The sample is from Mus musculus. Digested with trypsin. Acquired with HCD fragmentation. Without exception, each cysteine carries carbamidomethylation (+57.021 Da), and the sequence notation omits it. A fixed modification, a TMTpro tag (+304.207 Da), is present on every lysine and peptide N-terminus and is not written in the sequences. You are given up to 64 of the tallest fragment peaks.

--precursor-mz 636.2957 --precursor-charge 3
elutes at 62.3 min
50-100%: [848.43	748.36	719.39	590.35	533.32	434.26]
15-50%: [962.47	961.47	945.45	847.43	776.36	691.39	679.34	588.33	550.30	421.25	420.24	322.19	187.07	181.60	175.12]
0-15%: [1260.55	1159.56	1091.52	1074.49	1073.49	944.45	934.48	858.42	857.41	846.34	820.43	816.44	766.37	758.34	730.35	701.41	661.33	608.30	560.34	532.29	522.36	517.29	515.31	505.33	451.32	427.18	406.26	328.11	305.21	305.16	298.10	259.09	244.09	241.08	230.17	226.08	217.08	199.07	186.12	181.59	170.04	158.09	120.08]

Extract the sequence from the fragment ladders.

The precursor at m/z 636.2957 with charge 3+ has a neutral mass of 1905.865 Da.

With water plus a proton (19.018) as the starting point, the y ladder from the C-terminus reads:
y1 175.12: +156.10 = R
y2 322.19: +147.07 = F
y3 421.25: +99.06 = V
y4 550.30: +129.05 = E
y5 679.34: +129.04 = E
y6 846.34: +167.00 = S(+79.97)
Going from the last y ion to the whole peptide (MH+): 1060.53 = an unresolved gap

The b ladder begins at 1.007 (a proton) and is read from the N-terminus:
b1 434.26: +433.25 = E with the terminal +304.21
b2 533.32: +99.06 = V
b3 590.35: +57.03 = G
b4 719.39: +129.04 = E
b5 848.43: +129.04 = E
b6 962.47: +114.04 = N

From b 962.47, y 846.34 and the neutral mass: 99.07 = V

So the match is EVGEENVS[+79.9663]EEVFR, and its mass works out to 1905.868 Da.

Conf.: near certain, 99%
Explained peaks: F immonium = 120.08; y1-NH3 = 158.09; y1 = 175.12; internal GE = 187.07; internal EN-H2O = 226.08; internal EE-H2O = 241.08; internal EN = 244.09; internal EE = 259.09; y2-NH3 = 305.16; whole tag = 305.21; y2 = 322.19; a1 = 406.26; y3 = 421.25; b1 = 434.26; a2 = 505.33; b2-H2O = 515.31; y4-H2O = 532.29; b2 = 533.32; y4 = 550.30; b3 = 590.35; y5-H2O = 661.33; y5 = 679.34; a4 = 691.39; b4 = 719.39; y6-H3PO4 = 748.36; a5 = 820.43; y6 = 846.34; y7-H3PO4 = 847.43; b5 = 848.43; a6 = 934.48; b6-NH3 = 945.45; y8-H3PO4 = 961.47; b6 = 962.47